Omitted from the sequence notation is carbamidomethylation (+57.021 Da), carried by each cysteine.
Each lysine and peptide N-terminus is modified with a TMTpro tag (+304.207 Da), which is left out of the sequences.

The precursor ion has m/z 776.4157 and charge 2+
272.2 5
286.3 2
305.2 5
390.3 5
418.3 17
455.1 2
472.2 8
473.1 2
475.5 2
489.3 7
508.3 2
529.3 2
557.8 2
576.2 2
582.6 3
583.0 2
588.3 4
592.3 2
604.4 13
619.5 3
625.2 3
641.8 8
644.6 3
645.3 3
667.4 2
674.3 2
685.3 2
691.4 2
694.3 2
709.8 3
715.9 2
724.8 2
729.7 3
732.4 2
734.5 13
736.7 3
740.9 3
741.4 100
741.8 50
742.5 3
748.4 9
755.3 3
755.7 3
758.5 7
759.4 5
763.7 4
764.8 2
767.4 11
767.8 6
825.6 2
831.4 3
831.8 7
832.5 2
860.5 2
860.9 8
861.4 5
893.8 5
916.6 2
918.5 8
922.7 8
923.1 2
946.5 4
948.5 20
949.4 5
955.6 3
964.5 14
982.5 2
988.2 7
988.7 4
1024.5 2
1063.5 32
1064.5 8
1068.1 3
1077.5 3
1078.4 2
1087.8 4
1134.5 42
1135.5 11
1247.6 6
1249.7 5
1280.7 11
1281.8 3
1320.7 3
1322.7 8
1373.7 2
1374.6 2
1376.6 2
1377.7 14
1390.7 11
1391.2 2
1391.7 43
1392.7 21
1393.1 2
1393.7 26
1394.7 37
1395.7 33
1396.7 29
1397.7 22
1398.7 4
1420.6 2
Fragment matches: {"489.3": "y3 +WQR", "588.3": "y4 +V", "861.4": "y6 +SW", "948.5": "y7 +S", "1077.5": "y8 +E", "1134.5": "y9 +G", "418.3": "b1 +L", "604.4": "b3 +GE", "691.4": "b4 +S", "964.5": "b6 +SW", "1063.5": "b7 +V", "1249.7": "b8 +W", "1377.7": "b9 +Q", "472.2": "y3-NH3", "946.5": "b6-H2O", "390.3": "a1", "767.4": "parent-H2O²⁺", "473.1": "y3-NH3+i", "949.4": "y7+i", "1064.5": "b7+i", "1078.4": "y8+i", "1135.5": "y9+i"}
Leading candidate: LGESSWVWQR (confidence 99%)
Chemical formula: C65[13C]7H107N17[15N]2O19 | Precursor error: +0.1 ppm | Matched intensity: 27% | Bonds covered: 8 of 9 | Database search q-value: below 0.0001 | Organism: Streptomyces formicae

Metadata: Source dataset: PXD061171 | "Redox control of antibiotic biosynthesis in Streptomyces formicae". Organism of origin: Streptomyces formicae. Sample details: material: whole-cell biomass; medium: SFM agar; time: 5 days growth. Protein digestion was performed with trypsin. Measured on Orbitrap Eclipse (CID). Low-resolution MS/MS; allow 0.5 m/z on fragment masses.